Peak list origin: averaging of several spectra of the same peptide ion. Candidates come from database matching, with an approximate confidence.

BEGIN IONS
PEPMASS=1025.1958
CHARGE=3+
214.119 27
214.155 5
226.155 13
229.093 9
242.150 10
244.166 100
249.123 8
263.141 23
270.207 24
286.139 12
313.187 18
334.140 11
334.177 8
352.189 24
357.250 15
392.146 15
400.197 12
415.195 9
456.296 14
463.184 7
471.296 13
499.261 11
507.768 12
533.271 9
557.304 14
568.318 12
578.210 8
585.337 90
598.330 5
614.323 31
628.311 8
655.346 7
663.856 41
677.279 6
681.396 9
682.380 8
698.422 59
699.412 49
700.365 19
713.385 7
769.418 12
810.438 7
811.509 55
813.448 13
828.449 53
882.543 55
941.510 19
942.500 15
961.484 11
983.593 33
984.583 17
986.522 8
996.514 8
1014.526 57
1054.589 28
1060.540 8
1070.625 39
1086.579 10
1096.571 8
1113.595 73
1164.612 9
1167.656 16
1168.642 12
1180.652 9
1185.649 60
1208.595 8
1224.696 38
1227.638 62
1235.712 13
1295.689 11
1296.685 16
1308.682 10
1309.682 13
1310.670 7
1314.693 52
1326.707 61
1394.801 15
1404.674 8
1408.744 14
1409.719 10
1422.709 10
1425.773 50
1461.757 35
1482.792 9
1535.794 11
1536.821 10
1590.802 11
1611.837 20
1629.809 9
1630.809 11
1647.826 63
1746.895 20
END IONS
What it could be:
#1 KSLEQIEWVN[+0.9840]VVGEFEDSTALINNLPK, almost certain, 99%
Modified residues: deamidation on N10 | Elemental formula: C138H217N33O46 | Explained intensity: 59% | Taxon: Escherichia coli | Order taken from the database: K1-I6, N10-V11, P26-K27
Explained peaks: 244.166 is y2, 585.337 is y5, 1113.595 is b9, 1647.826 is y15, 1185.649 is y11, 698.422 is y6, 1014.526 is b8, 811.509 is y7, 882.543 is y8, 828.449 is b7, 1314.693 is y12, 699.412 is b6, 1070.625 is y10, 1461.757 is y13, 983.593 is y9, 1746.895 is y16, 984.583 is y9 isotope, 1296.685 is y12-H2O, 392.146 is int. FED, 357.250 is y3, 1408.744 is b12-H2O, 557.304 is b9^2+, 471.296 is y4, 226.155 is y2-H2O, 1309.682 is b11-H2O, 286.139 is int. VGE, 507.768 is b8^2+, 1630.809 is y15-NH3, 334.140 is int. GEF, 1590.802 is y14, 242.150 is int. QI, 229.093 is int. NN, 415.195 is int. EWV, 681.396 is b6-H2O, 1629.809 is y15-H2O, 996.514 is b8-H2O, 1096.571 is b9-NH3, 986.522 is a8, 682.380 is b6-NH3, 810.438 is b7-H2O, 655.346 is b11-H2O^2+, 1310.670 is b11-NH3, 463.184 is int. GEFE, 214.155 is int. QI-CO

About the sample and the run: The sample is from Escherichia coli. These are HCD spectra.